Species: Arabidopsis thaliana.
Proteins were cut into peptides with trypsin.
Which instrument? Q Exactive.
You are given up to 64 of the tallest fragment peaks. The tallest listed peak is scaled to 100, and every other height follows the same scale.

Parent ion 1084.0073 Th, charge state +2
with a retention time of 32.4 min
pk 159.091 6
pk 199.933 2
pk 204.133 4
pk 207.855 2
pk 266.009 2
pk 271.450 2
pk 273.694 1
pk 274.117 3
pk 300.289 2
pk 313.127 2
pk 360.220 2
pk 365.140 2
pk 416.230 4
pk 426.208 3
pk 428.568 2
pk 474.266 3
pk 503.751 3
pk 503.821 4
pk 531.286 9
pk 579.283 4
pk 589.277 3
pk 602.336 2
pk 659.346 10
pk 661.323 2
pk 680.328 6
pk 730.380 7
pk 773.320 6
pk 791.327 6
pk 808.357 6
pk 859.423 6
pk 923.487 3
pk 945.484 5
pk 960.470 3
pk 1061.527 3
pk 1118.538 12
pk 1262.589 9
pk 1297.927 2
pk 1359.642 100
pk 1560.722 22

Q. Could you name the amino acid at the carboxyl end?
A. Lysine [K].

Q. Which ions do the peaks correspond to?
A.
204.133 y2 +GK
360.220 y4 +GV
474.266 y6 +GG
531.286 y7 +G
659.346 y9 +GA
730.380 y10 +A
859.423 y11 +E
960.470 y12 +T
1061.527 y13 +T
1118.538 y14 +G
1262.589 y16 +GS
1359.642 y17 +P
680.328 y17^2
1560.722 y19 +SN
808.357 b7
426.208 b4-H2O
589.277 b5-H2O
791.327 b7-NH3
274.117 int(SW)
159.091 W immonium

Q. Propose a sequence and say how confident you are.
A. IGSWYSNPGSGTTEAGAGGGGVGK - 99%

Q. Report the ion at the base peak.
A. m/z 1359.642 represents y17, namely the last 17 residues (PGSGTTEAGAGGGGVGK), charge 1+.

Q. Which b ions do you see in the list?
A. b7.